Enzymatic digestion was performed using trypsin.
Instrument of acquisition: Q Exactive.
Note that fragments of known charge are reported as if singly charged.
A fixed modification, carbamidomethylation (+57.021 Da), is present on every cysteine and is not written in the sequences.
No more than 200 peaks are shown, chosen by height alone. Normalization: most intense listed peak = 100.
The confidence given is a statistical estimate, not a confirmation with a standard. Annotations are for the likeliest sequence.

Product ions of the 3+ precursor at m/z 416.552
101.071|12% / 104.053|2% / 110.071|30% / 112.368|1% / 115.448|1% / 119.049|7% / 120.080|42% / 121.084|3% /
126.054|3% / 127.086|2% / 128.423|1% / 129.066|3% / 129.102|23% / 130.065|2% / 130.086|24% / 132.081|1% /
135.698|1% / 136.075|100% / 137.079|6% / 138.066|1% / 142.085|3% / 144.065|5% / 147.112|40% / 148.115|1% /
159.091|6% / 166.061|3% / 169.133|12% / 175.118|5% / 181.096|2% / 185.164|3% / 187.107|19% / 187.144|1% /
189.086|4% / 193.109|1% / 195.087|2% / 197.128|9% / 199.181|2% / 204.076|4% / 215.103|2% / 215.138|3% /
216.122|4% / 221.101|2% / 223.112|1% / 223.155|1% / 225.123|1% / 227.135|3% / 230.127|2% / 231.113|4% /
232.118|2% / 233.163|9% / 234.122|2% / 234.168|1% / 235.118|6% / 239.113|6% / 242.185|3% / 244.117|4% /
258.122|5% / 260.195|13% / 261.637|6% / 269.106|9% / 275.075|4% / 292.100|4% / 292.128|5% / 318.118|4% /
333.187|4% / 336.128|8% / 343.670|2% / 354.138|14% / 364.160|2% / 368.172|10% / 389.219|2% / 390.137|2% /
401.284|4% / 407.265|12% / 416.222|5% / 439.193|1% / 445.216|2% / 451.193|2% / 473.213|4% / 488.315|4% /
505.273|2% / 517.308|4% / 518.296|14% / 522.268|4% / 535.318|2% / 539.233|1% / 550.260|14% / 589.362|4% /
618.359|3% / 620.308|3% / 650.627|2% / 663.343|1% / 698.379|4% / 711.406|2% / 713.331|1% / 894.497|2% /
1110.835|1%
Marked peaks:
* 147.112 = y1
* 260.195 = y2
* 407.265 = y3
* 535.318 = y4
* 698.379 = y5
* 894.497 = y7
* 354.138 = b3
* 451.193 = b4
* 550.260 = b5
* 713.331 = b6
* 129.102 = y1-H2O
* 130.086 = y1-NH3
* 242.185 = y2-H2O
* 517.308 = y4-H2O
* 518.296 = y4-NH3
* 336.128 = b3-H2O
* 189.086 = a2
* 522.268 = a5
* 169.133 = internal PV-CO
* 197.128 = internal PV
* 221.101 = internal TH-H2O
* 235.118 = internal HP
* 239.113 = internal TH
* 292.128 = internal YQ
* 389.219 = internal QFL
* 439.193 = internal YQF
* 101.071 = imm(Q)
* 110.071 = imm(H)
* 120.080 = imm(F)
* 136.075 = imm(Y)
* 121.084 = imm(F) isotope
* 137.079 = imm(Y) isotope
* 148.115 = y1 isotope
ID: DTHPVYQFLK
Probability: 99%
Modifications: none
Calculated monoisotopic mass: 1246.6346 Da
Share of listed intensity explained: 67%
Bonds covered: 7 of 9
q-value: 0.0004